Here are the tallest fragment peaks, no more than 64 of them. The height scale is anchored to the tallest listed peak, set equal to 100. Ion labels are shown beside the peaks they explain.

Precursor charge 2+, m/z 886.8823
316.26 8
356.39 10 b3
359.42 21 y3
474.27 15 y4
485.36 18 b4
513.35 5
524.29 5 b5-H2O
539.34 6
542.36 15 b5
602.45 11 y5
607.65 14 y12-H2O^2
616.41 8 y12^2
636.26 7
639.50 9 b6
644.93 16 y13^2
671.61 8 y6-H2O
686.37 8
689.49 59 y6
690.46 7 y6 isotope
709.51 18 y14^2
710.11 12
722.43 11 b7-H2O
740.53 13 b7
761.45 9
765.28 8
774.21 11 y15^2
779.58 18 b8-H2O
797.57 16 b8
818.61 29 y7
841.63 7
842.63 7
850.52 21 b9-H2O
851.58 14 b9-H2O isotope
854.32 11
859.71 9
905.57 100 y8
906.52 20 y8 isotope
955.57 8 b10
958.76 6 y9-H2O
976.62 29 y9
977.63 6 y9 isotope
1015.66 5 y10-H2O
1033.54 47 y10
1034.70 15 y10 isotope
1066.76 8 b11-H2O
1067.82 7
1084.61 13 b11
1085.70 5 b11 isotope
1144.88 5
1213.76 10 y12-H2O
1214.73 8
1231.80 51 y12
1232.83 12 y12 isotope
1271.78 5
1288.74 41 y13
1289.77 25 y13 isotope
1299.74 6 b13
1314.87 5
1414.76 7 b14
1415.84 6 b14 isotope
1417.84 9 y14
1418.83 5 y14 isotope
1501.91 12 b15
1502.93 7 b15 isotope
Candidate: [Delta:H(2)C(2)]-EAEEGPTGASESQDSPR
Assignment confidence: 85%
Modified residues: an acetaldehyde adduct on the N-terminus; Theoretical neutral mass: 1771.7497 Da; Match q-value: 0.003; Protein match: SH3 and PX domain-containing protein 2A (SH3PXD2A, Q5TCZ1); Residues: 533-549

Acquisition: The sample under study is from Homo sapiens. Sample conditions: strain: MDA-MB-231; material: cells; extract: avidin pulldown of biotinylated proteins. Proteins were digested with trypsin. Analysis was carried out on LTQ Orbitrap Velos. MS2 resolution: low (0.5 m/z tolerance).